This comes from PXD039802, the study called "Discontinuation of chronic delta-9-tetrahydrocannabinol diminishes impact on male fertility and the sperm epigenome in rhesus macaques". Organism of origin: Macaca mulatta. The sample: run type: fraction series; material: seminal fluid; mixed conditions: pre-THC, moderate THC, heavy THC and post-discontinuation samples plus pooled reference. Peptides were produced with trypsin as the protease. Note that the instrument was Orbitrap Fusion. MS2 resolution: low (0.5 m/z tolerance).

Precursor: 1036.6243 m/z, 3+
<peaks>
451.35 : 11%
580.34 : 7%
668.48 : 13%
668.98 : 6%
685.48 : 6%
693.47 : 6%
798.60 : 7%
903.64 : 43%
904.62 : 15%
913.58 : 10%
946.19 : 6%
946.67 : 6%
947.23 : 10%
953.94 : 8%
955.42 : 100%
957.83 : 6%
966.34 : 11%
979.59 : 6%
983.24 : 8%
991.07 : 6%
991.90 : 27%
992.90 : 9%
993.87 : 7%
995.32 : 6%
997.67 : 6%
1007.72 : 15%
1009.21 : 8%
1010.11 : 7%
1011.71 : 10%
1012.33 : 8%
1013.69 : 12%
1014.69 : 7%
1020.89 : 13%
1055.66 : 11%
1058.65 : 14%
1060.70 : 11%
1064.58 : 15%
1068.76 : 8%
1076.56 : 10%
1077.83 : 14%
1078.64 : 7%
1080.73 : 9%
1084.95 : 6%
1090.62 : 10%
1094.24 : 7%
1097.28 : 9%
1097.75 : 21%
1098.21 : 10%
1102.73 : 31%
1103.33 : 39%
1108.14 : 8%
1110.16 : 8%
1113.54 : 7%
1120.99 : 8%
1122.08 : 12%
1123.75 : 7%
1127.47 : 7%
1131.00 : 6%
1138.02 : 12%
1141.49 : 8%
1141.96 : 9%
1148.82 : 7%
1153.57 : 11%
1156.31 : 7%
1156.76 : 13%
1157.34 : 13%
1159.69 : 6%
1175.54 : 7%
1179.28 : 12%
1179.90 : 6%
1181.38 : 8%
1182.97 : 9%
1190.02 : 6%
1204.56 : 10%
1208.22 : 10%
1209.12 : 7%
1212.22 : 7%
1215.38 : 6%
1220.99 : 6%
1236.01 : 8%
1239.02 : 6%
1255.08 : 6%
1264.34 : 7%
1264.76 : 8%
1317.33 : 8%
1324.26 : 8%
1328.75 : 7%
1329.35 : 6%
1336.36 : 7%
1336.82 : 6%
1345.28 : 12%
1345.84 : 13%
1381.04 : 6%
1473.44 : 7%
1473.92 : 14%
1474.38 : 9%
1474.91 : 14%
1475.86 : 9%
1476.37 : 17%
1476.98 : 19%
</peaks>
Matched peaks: 451.35 is y1 +K(+304.21), 580.34 is y2 +E, 693.47 is y3 +L, 903.64 is y5 +PI, 947.23 is y11^2, 997.67 is y12^2 +T, 1098.21 is y14^2 +NS, 1212.22 is y16^2 +LD, 1317.33 is y18^2 +PI, 1345.84 is y19^2 +G, 685.48 is b4, 798.60 is b5 +L, 913.58 is b6 +D, 1328.75 is b10, 1103.33 is b15^2, 1208.22 is b17^2 +PI, 1264.76 is b18^2 +L, 1329.35 is b19^2 +E, 668.48 is y6^2 or b4-17, 904.62 is y5 iso1
Match: (+304.21)-IGPILDNSTLQ(+0.98)SEVK(+304.21)PILEK(+304.21) 70%; else (+304.21)-IGPILDNSTLQSEVK(+304.21)PILEK(+304.21) isolated at M+1 15%; else something unlisted 15%
The extra dalton could be deamidation or an isotope peak.
Organism: Macaca mulatta
Precursor neutral mass: 3106.851 Da